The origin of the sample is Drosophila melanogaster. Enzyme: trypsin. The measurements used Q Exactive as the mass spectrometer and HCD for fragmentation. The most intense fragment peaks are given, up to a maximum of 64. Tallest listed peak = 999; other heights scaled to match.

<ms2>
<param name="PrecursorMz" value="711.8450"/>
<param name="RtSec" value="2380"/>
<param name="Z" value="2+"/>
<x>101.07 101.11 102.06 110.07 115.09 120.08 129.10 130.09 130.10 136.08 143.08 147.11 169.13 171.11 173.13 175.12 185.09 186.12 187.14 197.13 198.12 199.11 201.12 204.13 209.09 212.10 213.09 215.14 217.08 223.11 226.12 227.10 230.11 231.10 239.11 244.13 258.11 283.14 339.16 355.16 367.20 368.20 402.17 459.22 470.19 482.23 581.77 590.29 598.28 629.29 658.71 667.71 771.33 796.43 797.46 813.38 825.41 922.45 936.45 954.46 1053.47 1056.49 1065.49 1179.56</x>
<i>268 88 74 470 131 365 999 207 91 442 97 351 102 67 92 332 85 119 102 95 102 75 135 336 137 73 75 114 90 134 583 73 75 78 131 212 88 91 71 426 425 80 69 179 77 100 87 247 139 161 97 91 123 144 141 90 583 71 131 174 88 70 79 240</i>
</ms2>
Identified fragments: y1 147.11 | y2 204.13 | y3 367.20 | y4 482.23 | y5 629.29 | y7 825.41 | y8 954.46 | y10 1179.56 | y10++ 590.29 | b2 244.13 | b5 598.28 | b9 1056.49 | y1-H2O 129.10 | y1-NH3 130.09 | y2-H2O 186.12 | y8-H2O 936.45 | y9-NH3 1065.49 | y10-NH3++ 581.77 | b2-H2O 226.12 | b2-NH3 227.10 | b6-H2O++ 339.16 | a1 101.11 | int(PV-CO) 169.13 | int(DP-CO) 185.09 | int(PV) 197.13 | int(DP) 213.09 | int(QE-CO) 230.11 | int(QE) 258.11 | int(PQE) 355.16 | int(PVFD) 459.22 | int(DPQE) 470.19 | immonium Q 101.07 | immonium E 102.06 | immonium F 120.08 | immonium Y 136.08
Peptide candidates:
1. KDPQEPVFDYGK - 0.90
Molecular formula: C65H95N15O21 | Monoisotopic mass: 1421.6827 Da | Precursor mass error: -5.1 ppm | Bonds covered: 8 of 11 | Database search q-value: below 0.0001 | Measured neutral mass: 1421.675 Da | Order not fixed by the main ion series: K1-D2, P3-Q4, P6-V7